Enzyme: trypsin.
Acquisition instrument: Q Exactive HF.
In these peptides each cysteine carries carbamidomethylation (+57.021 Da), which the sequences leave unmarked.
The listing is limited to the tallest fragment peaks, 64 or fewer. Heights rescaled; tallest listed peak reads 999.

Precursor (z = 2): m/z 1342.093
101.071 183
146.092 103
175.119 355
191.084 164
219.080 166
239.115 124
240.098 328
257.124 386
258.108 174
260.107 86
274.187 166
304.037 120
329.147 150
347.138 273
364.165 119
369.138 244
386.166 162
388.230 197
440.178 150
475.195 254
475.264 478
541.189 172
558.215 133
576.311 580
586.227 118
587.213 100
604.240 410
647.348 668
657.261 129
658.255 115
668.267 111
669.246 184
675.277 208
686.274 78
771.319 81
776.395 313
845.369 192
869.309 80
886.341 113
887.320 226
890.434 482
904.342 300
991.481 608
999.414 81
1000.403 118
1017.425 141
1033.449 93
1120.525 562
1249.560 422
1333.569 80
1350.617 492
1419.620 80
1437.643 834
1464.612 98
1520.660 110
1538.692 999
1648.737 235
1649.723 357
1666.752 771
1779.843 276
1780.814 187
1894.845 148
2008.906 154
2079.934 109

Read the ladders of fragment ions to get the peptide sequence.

Precursor m/z 1342.093, charge 2+, neutral mass 2682.171 Da.

Here is the y series, read from the C-terminus and starting from water plus a proton (19.018):
y1 175.119: +156.101 = R
y2 274.187: +99.068 = V
y3 388.230: +114.043 = N
y4 475.264: +87.034 = S
y5 576.311: +101.047 = T
y6 647.348: +71.037 = A
y7 776.395: +129.047 = E
y8 890.434: +114.039 = N
y9 991.481: +101.047 = T
y10 1120.525: +129.044 = E
y11 1249.560: +129.035 = E
y12 1350.617: +101.057 = T
y13 1437.643: +87.026 = S
y14 1538.692: +101.049 = T
y15 1666.752: +128.060 = Q
y16 1779.843: +113.091 = L/I
y18 2008.906: +229.063 = a gap that could be D + N
y19 2079.934: +71.028 = A
The whole peptide (MH+) lies 603.24 above the last y ion, matching an unresolved gap

We read the b series from the N-terminus, starting from a proton (1.007):
b2 219.080: +218.073 = a gap that could be A + M(+15.99), or M + S
b3 347.138: +128.058 = Q
b4 475.195: +128.057 = Q
b5 604.240: +129.045 = E
b6 675.277: +71.037 = A
b8 904.342: +229.065 = a gap that could be D + N
b9 1017.425: +113.083 = L/I
b 1333.569: +316.144 = a gap that could be C(+57.02) + R

Result: (218.073 Da)QQEA(229.065 Da)LQTSTEETNEATSNVR, incomplete where a mass is shown. Read L as L or I.

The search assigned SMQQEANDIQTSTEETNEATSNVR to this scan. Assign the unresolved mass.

Gap 218.073 -> SM (218.073)
Gap 229.065 -> ND (229.070)
The whole peptide comes to 2682.167 Da, against 2682.171 measured.

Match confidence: very high
Peak assignments: 175.119 y1 +R; 274.187 y2 +V; 388.230 y3 +N; 475.264 y4 +S; 576.311 y5 +T; 647.348 y6 +A; 776.395 y7 +E; 890.434 y8 +N; 991.481 y9 +T; 1120.525 y10 +E; 1249.560 y11 +E; 1350.617 y12 +T; 1437.643 y13 +S; 1538.692 y14 +T; 1666.752 y15 +Q; 1779.843 y16 +I; 1894.845 y17 +D; 2008.906 y18 +N; 2079.934 y19 +A; 219.080 b2 +SM; 347.138 b3 +Q; 475.195 b4 +Q; 604.240 b5 +E; 675.277 b6 +A; 904.342 b8 +ND; 1017.425 b9 +I; 1333.569 b12 +QTS; 1419.620 y13-H2O; 1648.737 y15-H2O; 1649.723 y15-NH3; 586.227 b5-H2O; 587.213 b5-NH3; 657.261 b6-H2O; 658.255 b6-NH3; 886.341 b8-H2O; 887.320 b8-NH3; 999.414 b9-H2O; 1000.403 b9-NH3; 191.084 a2; 240.098 internal QE-H2O; 257.124 internal QQ; 258.108 internal QE; 260.107 internal MQ; 329.147 internal QEA; 386.166 internal QQE; 101.071 imm(Q)